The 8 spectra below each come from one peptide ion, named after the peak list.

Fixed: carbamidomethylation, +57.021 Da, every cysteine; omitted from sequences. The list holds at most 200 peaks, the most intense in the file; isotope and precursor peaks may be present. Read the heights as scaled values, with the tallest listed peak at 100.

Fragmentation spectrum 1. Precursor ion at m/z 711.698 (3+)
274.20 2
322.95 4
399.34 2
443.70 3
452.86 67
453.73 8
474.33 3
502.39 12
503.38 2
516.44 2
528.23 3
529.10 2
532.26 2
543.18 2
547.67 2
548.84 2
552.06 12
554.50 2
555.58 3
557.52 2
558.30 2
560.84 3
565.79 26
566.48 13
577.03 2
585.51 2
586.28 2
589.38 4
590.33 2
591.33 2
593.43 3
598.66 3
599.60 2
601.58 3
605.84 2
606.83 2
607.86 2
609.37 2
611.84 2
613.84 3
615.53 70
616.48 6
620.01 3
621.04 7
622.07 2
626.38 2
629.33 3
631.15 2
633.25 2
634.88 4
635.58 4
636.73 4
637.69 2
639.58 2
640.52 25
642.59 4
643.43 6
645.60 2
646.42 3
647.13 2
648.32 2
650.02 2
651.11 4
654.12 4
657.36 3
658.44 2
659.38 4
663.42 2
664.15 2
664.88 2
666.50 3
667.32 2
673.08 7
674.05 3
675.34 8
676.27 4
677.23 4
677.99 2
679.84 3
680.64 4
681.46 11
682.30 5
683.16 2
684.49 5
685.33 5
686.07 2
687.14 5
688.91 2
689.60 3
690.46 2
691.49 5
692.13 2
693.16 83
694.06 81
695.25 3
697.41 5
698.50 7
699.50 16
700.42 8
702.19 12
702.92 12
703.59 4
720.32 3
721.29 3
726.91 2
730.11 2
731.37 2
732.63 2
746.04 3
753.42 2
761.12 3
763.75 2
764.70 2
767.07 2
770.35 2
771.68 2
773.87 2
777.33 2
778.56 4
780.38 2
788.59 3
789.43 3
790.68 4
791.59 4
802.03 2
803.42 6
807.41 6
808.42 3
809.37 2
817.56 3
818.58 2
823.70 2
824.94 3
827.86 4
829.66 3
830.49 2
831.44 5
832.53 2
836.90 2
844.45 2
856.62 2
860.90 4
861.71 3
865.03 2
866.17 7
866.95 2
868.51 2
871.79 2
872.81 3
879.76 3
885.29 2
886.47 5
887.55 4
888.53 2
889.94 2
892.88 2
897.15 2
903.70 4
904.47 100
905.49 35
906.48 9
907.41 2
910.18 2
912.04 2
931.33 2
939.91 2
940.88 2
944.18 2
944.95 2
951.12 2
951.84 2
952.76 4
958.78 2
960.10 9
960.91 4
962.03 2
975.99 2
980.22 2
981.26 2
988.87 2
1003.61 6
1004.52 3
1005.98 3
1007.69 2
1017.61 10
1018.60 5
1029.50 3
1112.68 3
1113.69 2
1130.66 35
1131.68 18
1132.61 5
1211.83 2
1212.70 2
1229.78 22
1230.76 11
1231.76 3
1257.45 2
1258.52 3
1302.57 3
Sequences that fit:
  VTVVEFLDNIVPSMDAEVR | very strong
Cleavages seen: 8 of 18 | Organism: Chlamydomonas reinhardtii | Observed mass: 2132.072 Da | Stretches of unproven order: V1-F6, D8-I10, S13-M14, A16-E17, V18-R19
Labelled peaks: y8 at 904.47, b11(2+) at 615.53, y8(2+) at 452.86, b10 at 1130.66, y8 isotope at 905.49, b10(2+) at 565.79, b11 at 1229.78, b10 isotope at 1131.68, y9(2+) at 502.39, b9 or y18(2+) at 1017.61, b6 at 675.34, y7 at 807.41, y9 at 1003.61, y5 at 589.38, b6 isotope at 676.27, y7 isotope at 808.42, b7 at 788.59, y4 at 474.33, y9 isotope at 1004.52, y2 at 274.20, y5 isotope at 590.33

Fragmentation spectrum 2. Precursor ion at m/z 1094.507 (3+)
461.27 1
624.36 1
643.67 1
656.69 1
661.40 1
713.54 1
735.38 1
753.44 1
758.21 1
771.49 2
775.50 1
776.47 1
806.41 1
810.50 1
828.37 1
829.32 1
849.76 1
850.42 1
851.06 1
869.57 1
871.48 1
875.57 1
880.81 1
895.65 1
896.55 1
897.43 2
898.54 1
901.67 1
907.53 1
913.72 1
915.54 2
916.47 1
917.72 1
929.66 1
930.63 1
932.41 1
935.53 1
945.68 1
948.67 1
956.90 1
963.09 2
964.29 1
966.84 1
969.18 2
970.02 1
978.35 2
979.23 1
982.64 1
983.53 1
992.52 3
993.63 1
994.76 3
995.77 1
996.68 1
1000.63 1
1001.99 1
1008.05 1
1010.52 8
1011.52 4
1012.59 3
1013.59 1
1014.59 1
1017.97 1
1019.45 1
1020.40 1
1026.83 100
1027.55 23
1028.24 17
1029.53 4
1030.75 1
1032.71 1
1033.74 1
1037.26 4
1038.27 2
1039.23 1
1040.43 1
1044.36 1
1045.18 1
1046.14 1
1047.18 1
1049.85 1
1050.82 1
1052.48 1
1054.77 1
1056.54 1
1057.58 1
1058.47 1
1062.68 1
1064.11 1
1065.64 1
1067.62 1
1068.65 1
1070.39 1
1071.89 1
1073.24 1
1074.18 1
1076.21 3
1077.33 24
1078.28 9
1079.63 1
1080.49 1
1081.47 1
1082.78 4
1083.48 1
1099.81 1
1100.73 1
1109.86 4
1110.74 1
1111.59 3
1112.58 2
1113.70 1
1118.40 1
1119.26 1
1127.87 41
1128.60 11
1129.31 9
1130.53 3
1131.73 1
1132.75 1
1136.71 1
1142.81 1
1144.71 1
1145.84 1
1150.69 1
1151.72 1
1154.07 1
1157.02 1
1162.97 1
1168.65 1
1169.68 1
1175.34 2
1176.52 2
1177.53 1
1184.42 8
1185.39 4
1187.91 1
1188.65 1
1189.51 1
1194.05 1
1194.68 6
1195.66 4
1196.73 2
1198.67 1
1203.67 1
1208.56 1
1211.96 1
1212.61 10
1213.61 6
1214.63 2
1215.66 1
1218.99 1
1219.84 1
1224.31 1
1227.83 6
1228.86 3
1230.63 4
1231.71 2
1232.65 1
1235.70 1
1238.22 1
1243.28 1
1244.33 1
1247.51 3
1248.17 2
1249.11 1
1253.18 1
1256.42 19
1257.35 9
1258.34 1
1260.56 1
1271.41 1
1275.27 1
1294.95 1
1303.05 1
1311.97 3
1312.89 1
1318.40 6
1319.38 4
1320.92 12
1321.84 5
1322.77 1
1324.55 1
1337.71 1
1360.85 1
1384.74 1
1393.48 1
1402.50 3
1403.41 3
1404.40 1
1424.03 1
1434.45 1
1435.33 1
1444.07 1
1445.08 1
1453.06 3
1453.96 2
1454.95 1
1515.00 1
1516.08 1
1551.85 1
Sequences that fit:
  DYVTYEGSLTTPPCSEGLLWHVM(+15.99)TQPQR | very strong
Cleavages seen: 8 of 27 | Observed mass: 3280.499 Da | Stretches of unproven order: D1-T4, P12-R28
Labelled peaks: y17(2+) at 1026.83, y19(2+) at 1127.87, y18(2+) at 1077.33, y22(2+) at 1256.42, b9 at 1028.24, y23(2+) at 1320.92, b11-H2O at 1212.61, b10 at 1129.31, y20(2+) at 1184.42, b9-H2O at 1010.52, b11-H2O isotope at 1213.61, y21(2+) at 1227.83, b9-H2O isotope at 1011.52, b11 at 1230.63, y24(2+) at 1402.50, b10-H2O at 1111.59, b11 isotope at 1231.71, b8-H2O at 897.43, b8 at 915.54, b10-H2O isotope at 1112.58, b8 isotope at 916.47, b8-H2O isotope at 898.54

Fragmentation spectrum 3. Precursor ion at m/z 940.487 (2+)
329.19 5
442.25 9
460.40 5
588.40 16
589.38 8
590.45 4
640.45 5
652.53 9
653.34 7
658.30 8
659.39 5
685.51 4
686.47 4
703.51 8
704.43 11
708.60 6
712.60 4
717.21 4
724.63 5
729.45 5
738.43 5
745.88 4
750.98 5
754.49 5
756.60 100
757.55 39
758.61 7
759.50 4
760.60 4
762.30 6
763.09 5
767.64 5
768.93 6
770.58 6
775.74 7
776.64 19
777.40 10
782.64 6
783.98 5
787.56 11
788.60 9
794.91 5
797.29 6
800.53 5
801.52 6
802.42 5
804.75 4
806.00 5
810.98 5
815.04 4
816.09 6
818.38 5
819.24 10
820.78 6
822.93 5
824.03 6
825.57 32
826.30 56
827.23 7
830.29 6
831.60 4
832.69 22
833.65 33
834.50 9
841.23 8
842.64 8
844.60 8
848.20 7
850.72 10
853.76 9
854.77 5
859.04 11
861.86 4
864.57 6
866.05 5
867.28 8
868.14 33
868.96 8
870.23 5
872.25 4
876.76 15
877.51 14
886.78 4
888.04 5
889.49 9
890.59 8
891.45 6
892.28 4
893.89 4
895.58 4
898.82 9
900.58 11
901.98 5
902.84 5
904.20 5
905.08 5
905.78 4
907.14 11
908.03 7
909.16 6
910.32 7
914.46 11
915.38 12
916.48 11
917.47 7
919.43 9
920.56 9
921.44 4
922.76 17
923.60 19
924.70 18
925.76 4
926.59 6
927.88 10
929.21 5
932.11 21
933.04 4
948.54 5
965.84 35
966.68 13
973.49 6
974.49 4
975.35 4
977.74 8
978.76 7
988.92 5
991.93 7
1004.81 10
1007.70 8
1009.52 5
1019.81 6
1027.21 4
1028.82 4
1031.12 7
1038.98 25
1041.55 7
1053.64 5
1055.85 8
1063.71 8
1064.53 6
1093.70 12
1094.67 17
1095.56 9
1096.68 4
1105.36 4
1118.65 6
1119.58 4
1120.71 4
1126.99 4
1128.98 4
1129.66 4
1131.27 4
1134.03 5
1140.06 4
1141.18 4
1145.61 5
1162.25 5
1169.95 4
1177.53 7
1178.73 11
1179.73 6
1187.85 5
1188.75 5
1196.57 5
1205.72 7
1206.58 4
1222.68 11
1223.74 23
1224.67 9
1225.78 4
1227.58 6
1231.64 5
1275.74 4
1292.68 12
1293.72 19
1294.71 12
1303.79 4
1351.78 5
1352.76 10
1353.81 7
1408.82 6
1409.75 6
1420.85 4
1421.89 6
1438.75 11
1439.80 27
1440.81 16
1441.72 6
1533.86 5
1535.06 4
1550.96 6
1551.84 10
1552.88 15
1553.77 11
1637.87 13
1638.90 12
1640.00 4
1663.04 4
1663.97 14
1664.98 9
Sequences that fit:
  SKILSEEFGWDKEIAK | very strong
Cleavages seen: 8 of 15 | Organism: Chlamydomonas reinhardtii | Observed mass: 1878.959 Da | Stretches of unproven order: S1-I3, S5-E6, F8-G9, E13-K16
Labelled peaks: y13(2+) at 776.64, y5 at 588.40, y9 at 1093.70, b11 at 1292.68, y12 at 1438.75, b7 at 787.56, y10 at 1222.68, y13 at 1551.84, b4 at 442.25, y7 at 889.49, y6 at 703.51, y5 isotope at 589.38, b6 at 658.30, b10 at 1177.53, b9-H2O at 973.49, y4 at 460.40, b6-H2O at 640.45, b3 at 329.19

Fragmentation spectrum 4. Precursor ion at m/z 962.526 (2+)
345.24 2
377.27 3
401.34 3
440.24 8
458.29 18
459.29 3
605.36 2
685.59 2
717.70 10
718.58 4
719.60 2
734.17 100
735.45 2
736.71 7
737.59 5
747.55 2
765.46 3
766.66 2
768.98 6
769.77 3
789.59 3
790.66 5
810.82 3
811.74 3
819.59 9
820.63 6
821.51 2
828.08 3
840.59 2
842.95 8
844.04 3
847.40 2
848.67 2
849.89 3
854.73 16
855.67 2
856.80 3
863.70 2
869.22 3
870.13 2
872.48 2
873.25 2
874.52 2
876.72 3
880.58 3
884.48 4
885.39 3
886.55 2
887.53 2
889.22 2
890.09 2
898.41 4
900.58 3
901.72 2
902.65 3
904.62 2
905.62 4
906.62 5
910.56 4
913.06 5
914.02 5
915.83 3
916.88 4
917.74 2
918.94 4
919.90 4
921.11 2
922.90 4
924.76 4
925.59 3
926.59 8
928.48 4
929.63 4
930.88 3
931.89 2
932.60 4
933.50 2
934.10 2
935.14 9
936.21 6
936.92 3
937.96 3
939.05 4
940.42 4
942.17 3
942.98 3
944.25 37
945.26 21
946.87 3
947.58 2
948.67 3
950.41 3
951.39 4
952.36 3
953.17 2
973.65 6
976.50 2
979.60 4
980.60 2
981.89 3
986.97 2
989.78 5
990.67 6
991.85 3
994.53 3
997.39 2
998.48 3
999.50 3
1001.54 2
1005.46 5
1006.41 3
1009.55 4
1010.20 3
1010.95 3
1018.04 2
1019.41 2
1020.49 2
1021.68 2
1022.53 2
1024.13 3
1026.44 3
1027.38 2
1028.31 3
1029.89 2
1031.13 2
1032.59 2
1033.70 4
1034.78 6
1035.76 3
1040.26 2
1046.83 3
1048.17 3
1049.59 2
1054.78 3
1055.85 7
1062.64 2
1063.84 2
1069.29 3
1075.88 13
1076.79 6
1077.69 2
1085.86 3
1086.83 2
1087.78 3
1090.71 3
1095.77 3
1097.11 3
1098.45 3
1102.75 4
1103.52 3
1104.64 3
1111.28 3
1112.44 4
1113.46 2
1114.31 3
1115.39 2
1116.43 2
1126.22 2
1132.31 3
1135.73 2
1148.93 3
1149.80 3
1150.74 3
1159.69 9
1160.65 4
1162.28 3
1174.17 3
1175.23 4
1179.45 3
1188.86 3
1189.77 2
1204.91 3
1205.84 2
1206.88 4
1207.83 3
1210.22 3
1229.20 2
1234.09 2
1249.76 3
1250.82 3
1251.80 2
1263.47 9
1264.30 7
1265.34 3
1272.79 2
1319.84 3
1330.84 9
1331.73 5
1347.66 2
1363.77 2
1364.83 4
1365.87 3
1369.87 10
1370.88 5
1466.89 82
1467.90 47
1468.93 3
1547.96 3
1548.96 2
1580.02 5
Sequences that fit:
  TDKLPPLGEALALLDMAR | very strong
Cleavages seen: 12 of 17 | Organism: Chlamydomonas reinhardtii | Observed mass: 1923.037 Da | Stretches of unproven order: T1-D2, A12-L13, L14-D15, M16-R18
Labelled peaks: y14(2+) at 734.17, y14 at 1466.89, y14 isotope at 1467.90, b4 at 458.29, y16(2+) at 854.73, y13 at 1369.87, y11 at 1159.69, y9 at 973.65, y13 isotope at 1370.88, y15 at 1580.02, y11 isotope at 1160.65, y10 at 1102.75, b15 at 1547.96, y7 at 789.59, b4 isotope at 459.29, y3 at 377.27, y8 at 902.65, b13 at 1319.84, b3 at 345.24, b15 isotope at 1548.96, y12 at 1272.79, b11 at 1135.73, b7-H2O at 747.55, y5 at 605.36

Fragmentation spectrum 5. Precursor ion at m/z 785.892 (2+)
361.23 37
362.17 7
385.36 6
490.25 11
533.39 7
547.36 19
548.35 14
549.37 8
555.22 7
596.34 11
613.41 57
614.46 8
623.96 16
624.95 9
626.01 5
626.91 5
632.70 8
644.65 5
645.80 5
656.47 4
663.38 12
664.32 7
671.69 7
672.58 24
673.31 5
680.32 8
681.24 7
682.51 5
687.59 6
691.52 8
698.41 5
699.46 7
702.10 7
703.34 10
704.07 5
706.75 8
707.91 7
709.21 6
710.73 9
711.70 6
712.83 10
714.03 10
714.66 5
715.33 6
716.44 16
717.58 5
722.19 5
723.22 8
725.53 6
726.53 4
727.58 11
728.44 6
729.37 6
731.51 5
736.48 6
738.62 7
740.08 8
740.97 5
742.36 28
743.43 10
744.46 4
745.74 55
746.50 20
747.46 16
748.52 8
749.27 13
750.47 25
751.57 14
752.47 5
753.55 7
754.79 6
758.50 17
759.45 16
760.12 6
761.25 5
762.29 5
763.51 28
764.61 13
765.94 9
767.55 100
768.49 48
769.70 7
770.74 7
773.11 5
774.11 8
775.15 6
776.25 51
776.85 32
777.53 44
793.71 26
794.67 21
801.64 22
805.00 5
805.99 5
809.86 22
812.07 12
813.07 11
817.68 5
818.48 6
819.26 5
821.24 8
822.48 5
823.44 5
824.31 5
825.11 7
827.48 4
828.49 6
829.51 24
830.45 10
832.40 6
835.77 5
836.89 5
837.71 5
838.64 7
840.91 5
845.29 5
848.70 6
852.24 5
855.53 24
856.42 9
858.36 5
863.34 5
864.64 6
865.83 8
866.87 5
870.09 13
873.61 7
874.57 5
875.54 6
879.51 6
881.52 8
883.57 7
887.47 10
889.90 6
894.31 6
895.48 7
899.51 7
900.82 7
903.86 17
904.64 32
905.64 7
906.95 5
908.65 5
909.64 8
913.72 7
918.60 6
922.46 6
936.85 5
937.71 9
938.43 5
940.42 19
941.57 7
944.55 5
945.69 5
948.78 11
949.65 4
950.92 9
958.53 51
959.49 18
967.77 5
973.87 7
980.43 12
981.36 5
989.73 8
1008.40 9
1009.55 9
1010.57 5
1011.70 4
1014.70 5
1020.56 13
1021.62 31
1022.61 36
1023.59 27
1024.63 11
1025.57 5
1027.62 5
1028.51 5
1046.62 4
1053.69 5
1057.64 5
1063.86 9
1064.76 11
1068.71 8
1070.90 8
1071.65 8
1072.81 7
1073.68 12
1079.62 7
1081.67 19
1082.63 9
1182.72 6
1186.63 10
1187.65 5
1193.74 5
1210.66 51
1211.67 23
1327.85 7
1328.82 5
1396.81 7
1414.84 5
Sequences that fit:
  RVELDELPEEWR | very strong
Cleavages seen: 8 of 11 | Organism: Chlamydomonas reinhardtii | Observed mass: 1569.769 Da | Stretches of unproven order: V2-E3, P8-E9, W11-R12
Labelled peaks: b5 at 613.41, y7 at 958.53, b10 at 1210.66, y2 at 361.23, precursor-H2O(2+) at 776.85, b6 at 742.36, b7 at 855.53, y6 at 829.51, b10 isotope at 1211.67, b9 at 1081.67, y7 isotope at 959.49, y5 at 716.44, y8 at 1073.68, b5-NH3 at 596.34, y3 at 490.25, y9 at 1186.63, y6 isotope at 830.45, b6 isotope at 743.43, b7 isotope at 856.42, b9 isotope at 1082.63, b5 isotope at 614.46, y2 isotope at 362.17, b3 at 385.36, y11 at 1414.84, y9 isotope at 1187.65, y5-H2O at 698.41, y5 isotope at 717.58

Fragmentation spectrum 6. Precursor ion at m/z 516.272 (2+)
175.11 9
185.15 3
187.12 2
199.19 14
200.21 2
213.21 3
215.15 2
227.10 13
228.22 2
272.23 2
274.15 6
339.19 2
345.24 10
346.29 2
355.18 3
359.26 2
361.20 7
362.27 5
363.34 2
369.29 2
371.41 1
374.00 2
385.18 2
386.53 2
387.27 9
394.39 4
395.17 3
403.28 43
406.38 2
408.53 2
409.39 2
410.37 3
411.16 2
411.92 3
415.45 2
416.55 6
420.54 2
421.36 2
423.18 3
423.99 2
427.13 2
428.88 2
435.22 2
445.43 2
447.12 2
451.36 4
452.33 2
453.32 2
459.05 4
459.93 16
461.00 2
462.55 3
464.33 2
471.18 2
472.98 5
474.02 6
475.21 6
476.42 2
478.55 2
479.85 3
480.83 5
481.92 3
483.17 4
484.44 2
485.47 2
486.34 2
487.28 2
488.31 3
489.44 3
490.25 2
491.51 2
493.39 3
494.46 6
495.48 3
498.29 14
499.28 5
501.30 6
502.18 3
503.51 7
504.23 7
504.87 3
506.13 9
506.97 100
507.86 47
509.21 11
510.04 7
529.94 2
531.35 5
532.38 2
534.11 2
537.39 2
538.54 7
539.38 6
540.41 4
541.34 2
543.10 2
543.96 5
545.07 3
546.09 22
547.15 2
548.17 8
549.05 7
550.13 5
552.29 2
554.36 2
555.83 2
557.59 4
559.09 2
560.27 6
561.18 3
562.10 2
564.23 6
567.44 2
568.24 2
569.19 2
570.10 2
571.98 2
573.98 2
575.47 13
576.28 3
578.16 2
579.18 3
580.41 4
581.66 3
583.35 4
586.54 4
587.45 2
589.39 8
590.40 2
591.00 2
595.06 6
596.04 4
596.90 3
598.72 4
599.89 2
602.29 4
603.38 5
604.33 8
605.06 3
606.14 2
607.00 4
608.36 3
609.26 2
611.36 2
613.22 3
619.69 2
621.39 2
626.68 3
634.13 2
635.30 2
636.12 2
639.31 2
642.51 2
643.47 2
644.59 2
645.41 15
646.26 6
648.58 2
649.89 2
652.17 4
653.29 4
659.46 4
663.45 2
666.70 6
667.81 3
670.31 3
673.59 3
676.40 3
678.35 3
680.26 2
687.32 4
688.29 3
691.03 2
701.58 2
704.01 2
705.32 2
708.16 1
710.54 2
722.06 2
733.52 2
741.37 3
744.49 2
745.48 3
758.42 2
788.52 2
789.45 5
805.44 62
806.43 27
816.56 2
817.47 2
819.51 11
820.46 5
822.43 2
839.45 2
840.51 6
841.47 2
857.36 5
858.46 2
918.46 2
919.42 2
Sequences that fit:
  LLCNWAVR | very strong
Cleavages seen: 7 of 7 | Organism: Chlamydomonas reinhardtii | Observed mass: 1030.529 Da | Stretches of unproven order: none
Labelled peaks: precursor-H2O(2+) at 506.97, y6 at 805.44, y6(2+) at 403.28, y6 isotope at 806.43, y7(2+) at 459.93, y5 at 645.41, a2 at 199.19, b2 at 227.10, y3 at 345.24, y1 at 175.11, b3 at 387.27, y5 isotope at 646.26, y2 at 274.15, b4 at 501.30, y4 at 531.35, b5 at 687.32, b6-NH3 at 741.37, b5-NH3 at 670.31, y4 isotope at 532.38, b6 at 758.42

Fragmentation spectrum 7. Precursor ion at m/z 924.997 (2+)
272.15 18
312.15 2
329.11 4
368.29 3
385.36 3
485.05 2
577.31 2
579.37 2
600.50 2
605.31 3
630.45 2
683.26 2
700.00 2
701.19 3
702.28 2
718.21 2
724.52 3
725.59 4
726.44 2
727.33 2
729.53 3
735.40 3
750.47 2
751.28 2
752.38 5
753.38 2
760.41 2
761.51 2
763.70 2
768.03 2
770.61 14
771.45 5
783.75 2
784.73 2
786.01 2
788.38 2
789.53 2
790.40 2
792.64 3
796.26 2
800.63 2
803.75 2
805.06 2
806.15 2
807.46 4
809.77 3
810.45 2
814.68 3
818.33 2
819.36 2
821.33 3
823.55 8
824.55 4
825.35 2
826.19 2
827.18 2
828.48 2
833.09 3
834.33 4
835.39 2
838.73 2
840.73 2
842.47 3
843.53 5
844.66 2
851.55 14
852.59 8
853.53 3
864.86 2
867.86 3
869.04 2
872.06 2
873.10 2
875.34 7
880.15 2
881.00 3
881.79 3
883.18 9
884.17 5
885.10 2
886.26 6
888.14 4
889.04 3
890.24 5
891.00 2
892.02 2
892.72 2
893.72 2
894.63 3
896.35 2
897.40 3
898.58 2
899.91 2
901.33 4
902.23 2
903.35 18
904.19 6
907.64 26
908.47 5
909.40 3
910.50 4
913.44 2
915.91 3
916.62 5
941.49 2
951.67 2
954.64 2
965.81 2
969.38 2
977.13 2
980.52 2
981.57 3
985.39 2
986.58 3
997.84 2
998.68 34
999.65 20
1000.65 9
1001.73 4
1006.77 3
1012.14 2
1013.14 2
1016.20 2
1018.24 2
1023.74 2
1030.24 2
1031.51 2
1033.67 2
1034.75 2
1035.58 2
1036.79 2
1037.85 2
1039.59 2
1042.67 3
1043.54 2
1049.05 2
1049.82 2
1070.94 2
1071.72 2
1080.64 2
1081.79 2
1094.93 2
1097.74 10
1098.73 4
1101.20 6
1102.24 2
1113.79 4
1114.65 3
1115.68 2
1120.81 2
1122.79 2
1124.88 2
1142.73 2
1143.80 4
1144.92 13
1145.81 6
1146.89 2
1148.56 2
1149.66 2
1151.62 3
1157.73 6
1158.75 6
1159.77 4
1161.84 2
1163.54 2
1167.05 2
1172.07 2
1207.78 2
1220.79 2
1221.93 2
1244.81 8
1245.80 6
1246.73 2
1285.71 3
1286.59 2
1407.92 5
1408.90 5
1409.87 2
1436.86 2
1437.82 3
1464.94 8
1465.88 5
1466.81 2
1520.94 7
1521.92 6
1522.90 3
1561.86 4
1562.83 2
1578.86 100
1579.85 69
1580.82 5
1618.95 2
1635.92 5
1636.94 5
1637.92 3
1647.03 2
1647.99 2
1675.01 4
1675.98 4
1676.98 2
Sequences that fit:
  GRDIYFVPTVTSQPLR | very strong
Cleavages seen: 10 of 15 | Organism: Chlamydomonas reinhardtii | Observed mass: 1847.979 Da | Stretches of unproven order: G1-R2, P8-T9, V10-Q13
Labelled peaks: y9 at 998.68, y9 isotope at 999.65, b7 at 851.55, y10 at 1097.74, b7 isotope at 852.59, y11 at 1244.81, a7 at 823.55, b13 at 1464.94, y13 at 1520.94, y13 isotope at 1521.92, y11 isotope at 1245.80, b6 at 752.38, y12 at 1407.92, b13 isotope at 1465.88, y14 isotope at 1636.94, y14 at 1635.92, y12 isotope at 1408.90, y10 isotope at 1098.73, b15 isotope at 1675.98, b14 at 1561.86, b15 at 1675.01, b6-NH3 at 735.40, a6 at 724.52, y3-NH3 at 368.29, y3 at 385.36, b5 at 605.31, b14 isotope at 1562.83, a5 at 577.31, y7 at 800.63, b6 isotope at 753.38

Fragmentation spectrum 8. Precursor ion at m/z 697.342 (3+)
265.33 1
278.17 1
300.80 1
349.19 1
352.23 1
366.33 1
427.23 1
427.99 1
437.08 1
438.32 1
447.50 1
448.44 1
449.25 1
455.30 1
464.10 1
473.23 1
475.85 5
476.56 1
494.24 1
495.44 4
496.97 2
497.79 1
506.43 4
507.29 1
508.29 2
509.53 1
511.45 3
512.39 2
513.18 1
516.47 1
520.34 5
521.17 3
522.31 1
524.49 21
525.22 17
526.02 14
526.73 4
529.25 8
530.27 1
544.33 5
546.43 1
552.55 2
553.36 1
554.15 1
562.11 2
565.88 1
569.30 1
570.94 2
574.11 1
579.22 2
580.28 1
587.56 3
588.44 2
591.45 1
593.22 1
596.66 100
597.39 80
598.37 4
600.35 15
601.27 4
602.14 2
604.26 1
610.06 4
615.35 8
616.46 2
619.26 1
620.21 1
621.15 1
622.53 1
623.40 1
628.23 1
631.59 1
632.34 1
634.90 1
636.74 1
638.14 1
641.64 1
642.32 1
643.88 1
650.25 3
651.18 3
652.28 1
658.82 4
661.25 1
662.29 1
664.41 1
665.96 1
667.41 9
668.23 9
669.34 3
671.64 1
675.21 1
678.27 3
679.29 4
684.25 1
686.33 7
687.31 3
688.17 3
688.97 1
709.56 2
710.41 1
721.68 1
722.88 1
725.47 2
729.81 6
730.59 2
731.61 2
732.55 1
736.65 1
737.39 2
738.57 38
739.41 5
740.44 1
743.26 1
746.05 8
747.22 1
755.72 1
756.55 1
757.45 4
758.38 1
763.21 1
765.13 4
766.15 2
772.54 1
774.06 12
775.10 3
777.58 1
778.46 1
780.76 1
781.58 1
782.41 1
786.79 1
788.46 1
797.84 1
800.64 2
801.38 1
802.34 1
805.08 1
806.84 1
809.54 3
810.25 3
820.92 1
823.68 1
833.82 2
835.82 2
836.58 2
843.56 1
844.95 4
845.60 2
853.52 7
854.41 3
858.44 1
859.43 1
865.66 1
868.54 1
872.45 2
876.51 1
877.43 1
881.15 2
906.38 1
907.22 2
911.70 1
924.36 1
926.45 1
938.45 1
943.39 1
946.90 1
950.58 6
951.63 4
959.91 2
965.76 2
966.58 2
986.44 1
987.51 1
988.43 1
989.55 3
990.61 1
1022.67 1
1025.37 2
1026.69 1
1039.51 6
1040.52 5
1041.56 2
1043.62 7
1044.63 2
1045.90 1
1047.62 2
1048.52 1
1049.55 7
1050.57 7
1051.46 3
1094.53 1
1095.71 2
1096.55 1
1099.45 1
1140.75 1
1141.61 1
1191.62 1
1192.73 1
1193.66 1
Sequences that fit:
  ATASAAAAAADNGPPPGVAPEGAR | very strong
Cleavages seen: 11 of 23 | Organism: Chlamydomonas reinhardtii | Observed mass: 2089.004 Da | Stretches of unproven order: A1-A5, D11-G13, P16-V18, P20-R24
Labelled peaks: b8-H2O at 597.39, y16(2+) at 738.57, y11(2+) at 524.49, y6 at 600.35, y17(2+) at 774.06, y14(2+) at 667.41, y5 at 529.25, b8 at 615.35, b18(2+) at 746.05, b9 at 686.33, y9 at 853.52, b13 at 1043.62, y10 at 950.58, b7 at 544.33, b10 at 757.45, y6 isotope at 601.27, y19(2+) at 844.95, b8-H2O isotope at 598.37, y10 isotope at 951.63, y18(2+) at 809.54, b9 isotope at 687.31, b8 isotope at 616.46, b13 isotope at 1044.63, y5 isotope at 530.27, b10 isotope at 758.38

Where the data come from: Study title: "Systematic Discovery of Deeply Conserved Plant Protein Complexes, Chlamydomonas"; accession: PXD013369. Taxon: Chlamydomonas reinhardtii. Sample details: run type: fraction series; strain: UTEX 2337 (cell wall-less); material: whole cells; extract: nuclear extract (CelLytic PN kit); method: size exclusion fractionation (BioSep-SEC-s4000), Orbitrap Fusion; fraction: 34. Proteins were subjected to digestion with trypsin. Fragments were measured at unit resolution, so match them within 0.5 m/z.